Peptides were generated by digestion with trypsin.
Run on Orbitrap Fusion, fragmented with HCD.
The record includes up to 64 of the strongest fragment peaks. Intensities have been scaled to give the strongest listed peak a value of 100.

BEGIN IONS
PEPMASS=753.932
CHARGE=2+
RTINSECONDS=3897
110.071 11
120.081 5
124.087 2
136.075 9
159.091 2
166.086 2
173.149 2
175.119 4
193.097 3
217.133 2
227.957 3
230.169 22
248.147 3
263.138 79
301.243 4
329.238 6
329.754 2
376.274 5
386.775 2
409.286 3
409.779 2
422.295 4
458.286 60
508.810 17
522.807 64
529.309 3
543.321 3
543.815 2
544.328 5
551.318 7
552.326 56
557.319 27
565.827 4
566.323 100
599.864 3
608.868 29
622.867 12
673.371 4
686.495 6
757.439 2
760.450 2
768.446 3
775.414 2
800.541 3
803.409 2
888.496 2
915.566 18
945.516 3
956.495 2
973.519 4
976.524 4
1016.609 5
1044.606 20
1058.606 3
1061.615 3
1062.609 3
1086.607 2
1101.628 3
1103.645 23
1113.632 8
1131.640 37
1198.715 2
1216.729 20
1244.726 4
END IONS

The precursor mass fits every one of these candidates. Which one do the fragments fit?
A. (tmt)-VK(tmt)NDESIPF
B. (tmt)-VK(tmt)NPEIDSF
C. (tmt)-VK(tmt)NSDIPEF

A, peptide (tmt)-VK(tmt)NDESIPF.

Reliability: very high
Marked peaks:
166.086	y1
263.138	y2
329.238	b1
686.495	b2
800.541	b3
915.566	b4
458.286	b4^2
1044.606	b5
522.807	b5^2
1131.640	b6
566.323	b6^2
1244.726	b7
622.867	b7^2
1113.632	b6-18
557.319	b6-18^2
301.243	a1
1016.609	a5
1103.645	a6
1216.729	a7
120.081	immonium F
230.169	whole tag